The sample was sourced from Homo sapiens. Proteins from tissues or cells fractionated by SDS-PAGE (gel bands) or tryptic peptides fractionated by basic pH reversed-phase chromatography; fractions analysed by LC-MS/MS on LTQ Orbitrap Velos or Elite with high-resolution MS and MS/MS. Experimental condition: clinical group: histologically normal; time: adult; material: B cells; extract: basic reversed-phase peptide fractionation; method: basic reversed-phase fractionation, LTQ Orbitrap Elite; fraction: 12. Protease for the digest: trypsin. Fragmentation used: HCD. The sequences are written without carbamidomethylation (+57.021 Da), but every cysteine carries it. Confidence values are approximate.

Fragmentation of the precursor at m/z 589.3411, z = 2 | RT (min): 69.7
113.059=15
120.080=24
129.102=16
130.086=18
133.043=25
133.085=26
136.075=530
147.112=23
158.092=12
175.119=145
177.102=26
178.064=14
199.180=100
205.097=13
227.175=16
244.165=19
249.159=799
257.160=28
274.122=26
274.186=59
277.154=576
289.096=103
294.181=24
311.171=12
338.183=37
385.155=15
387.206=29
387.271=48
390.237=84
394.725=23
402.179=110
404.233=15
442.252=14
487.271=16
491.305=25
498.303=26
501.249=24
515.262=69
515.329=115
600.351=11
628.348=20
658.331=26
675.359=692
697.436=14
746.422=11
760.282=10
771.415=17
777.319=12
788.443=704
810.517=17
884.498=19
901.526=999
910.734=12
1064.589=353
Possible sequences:
1) IYLICQIVR [99%]
Modified residues: only the fixed ones
Matched intensity: 93%
Protein: Dedicator of cytokinesis protein 2 (DOCK2, Q92608)
Position in protein: 293-301
Neutral mass: 1176.668 Da
Explained peaks: imm C(cam) = 133.043; imm Y = 136.075; y1-NH3 = 158.092; y1 = 175.119; internal-LI-CO = 199.180; internal-LI = 227.175; a2 = 249.159; y2-NH3 = 257.160; internal-IC = 274.122; y2 = 274.186; b2 = 277.154; internal-CQ = 289.096; y5++ = 338.183; internal-LIC = 387.206; y3 = 387.271; b3 = 390.237; y6++ = 394.725; internal-ICQ = 402.179; y4-NH3 = 498.303; internal-CQIV = 501.249; internal-LICQ = 515.262; y4 = 515.329; y5-NH3 = 658.331; y5 = 675.359; y6-NH3 = 771.415; y6 = 788.443; y7-NH3 = 884.498; y7 = 901.526; y8 = 1064.589